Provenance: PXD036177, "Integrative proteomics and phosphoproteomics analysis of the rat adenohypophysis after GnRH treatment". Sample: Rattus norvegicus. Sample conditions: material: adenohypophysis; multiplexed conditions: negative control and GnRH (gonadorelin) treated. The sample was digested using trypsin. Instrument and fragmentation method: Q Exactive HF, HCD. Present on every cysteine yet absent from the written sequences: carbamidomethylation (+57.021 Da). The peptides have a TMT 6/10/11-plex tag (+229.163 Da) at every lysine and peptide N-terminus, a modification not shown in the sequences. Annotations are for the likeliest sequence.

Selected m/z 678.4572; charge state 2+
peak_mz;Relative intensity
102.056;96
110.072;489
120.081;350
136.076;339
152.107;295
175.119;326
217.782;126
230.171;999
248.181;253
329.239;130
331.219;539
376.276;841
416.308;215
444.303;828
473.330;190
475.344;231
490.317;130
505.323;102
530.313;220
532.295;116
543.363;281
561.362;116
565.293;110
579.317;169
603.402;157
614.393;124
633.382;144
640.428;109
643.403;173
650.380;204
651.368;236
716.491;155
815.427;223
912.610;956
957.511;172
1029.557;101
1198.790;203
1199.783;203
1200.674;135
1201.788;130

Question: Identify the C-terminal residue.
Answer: It is lysine (K).

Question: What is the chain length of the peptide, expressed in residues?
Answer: Its length is 8 residues.

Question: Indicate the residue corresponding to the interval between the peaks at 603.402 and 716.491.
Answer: Difference 113.089, in line with leucine or isoleucine (L/I) (residue mass 113.084).

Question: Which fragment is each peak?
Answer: 230.171 tag ion; 331.219 b1; 376.276 y1; 416.308 a2; 444.303 b2; 475.344 y2; 603.402 y3; 640.428 b4; 716.491 y4; 912.610 y6

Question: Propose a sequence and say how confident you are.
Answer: TIPVLQVK 99%